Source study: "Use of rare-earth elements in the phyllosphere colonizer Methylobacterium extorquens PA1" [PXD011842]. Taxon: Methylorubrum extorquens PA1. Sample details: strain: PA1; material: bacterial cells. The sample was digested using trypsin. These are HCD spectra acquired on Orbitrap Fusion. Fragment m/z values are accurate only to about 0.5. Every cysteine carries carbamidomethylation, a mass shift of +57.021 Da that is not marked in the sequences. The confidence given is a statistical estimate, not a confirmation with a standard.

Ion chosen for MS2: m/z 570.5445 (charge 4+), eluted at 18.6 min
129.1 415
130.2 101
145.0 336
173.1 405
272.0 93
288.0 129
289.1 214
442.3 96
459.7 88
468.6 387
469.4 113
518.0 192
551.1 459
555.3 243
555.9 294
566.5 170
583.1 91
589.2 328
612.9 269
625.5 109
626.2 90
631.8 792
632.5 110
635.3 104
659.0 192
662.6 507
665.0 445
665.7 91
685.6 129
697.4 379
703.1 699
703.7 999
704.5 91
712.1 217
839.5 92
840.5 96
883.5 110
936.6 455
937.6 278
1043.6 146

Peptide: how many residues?
A total of 20 residues.

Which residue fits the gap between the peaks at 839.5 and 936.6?
Difference 97.1, in line with proline (P) (residue mass 97.1).

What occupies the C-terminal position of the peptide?
Residue: lysine (K).

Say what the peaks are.
839.5 = y(8), 936.6 = y(9), 612.9 = y(11)^2, 662.6 = y(12)^2, 442.3 = y(12)^3, 518.0 = y(14)^3, 631.8 = y(17)^3, 665.0 = y(18)^3, 173.1 = b(1), 288.0 = b(2), 129.1 = y(1)-H2O, 840.5 = b(7)-NH3, 145.0 = a(1), 703.1 = y(19)^3 or y(13)-H2O^2, 937.6 = y(9) iso1

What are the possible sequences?
(carb)-EDVERGQVVCKPGSVKPHSK (85%)

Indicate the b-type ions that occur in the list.
b1 and b2.

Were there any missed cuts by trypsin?
The count is 1, after R5.

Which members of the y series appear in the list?
y8, y9, y11, y12, y14, y17 and y18.

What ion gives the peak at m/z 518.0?
That's y(14)^3 at m/z 518.0, in other words the last 14 residues (QVVCKPGSVKPHSK), charge 3+.